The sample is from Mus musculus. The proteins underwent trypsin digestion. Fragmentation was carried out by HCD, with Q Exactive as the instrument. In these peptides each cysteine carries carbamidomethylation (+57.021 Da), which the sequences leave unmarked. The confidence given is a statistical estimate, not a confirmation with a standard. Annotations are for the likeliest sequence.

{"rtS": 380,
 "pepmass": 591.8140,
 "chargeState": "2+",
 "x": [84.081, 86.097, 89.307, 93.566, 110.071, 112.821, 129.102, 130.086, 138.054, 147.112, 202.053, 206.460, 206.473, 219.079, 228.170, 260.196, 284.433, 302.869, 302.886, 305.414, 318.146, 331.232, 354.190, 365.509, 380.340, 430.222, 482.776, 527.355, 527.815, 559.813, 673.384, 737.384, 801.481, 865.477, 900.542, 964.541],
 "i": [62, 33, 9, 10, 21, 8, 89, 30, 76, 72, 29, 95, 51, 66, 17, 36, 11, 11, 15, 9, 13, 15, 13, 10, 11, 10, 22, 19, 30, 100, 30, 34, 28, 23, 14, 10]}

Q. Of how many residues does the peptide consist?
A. The peptide is 11 residues long.

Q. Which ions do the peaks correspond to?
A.
* 84.081 = immonium K-NH3
* 86.097 = immonium L/I
* 129.102 = y1-H2O
* 130.086 = y1-NH3
* 147.112 = y1
* 219.079 = b2
* 260.196 = y2
* 318.146 = b3
* 331.232 = y3
* 482.776 = y9++
* 559.813 = p-CH4SO++
* 673.384 = y7-CH4SO
* 737.384 = y7
* 801.481 = y8-CH4SO
* 865.477 = y8
* 900.542 = y9-CH4SO
* 964.541 = y9

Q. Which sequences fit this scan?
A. AM[+15.9949]VKTM[+15.9949]SAALK (confidence 0.99)

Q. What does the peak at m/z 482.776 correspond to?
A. The annotation at m/z 482.776 is y9++, which stands for the last 9 residues (VKTMSAALK), charge 2+.